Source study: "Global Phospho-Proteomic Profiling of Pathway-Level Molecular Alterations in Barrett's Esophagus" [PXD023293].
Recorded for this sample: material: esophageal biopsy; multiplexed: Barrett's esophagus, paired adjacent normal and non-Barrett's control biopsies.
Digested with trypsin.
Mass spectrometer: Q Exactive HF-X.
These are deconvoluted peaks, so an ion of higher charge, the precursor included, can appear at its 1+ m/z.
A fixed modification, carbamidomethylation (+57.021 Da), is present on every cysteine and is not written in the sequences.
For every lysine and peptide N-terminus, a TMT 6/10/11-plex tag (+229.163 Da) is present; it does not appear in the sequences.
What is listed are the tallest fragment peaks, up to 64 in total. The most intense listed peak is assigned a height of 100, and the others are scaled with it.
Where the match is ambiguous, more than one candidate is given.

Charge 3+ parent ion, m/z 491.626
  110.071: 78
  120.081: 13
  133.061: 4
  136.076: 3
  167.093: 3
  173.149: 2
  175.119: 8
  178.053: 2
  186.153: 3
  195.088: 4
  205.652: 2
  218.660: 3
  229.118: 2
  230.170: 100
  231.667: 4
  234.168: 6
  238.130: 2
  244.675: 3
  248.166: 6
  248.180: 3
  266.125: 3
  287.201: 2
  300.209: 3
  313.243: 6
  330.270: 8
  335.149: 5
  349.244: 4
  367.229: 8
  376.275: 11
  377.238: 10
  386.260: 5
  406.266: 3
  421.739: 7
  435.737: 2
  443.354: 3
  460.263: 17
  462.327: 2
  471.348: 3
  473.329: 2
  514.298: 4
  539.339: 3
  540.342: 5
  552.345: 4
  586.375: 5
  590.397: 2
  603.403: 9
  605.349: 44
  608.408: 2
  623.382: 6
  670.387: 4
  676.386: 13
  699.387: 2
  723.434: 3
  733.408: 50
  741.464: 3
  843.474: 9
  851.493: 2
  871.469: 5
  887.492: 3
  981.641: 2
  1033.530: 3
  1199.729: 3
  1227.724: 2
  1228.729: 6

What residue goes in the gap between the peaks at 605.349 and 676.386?
The gap amounts to 71.037; the matching residue is alanine (A) at residue mass 71.037.

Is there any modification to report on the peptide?
None.

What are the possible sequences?
FLDAGHKLN [very high, 99%]

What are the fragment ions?
133.061 is y1 +N; 603.403 is y3 +KL; 377.238 is b1 +F; 605.349 is b3 +LD; 676.386 is b4 +A; 733.408 is b5 +G; 435.737 is b6^2 +H; 1227.724 is b7 +K; 229.118 is y2-NH3; 586.375 is y3-NH3; 723.434 is y4-NH3; 851.493 is y6-NH3; 349.244 is a1; 462.327 is a2; 1199.729 is a7; 167.093 is internal GH-CO; 195.088 is internal GH; 266.125 is internal AGH; 443.354 is internal KL-CO; 471.348 is internal KL; 552.345 is internal GHK; 608.408 is internal HKL; 623.382 is internal AGHK; 110.071 is immonium H; 120.081 is immonium F; 230.170 is tag ion

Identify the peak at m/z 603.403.
At m/z 603.403 the ion is y3, which denotes the last 3 residues (KLN), charge 1+.

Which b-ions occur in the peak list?
b1, b3, b4, b5, b6 and b7.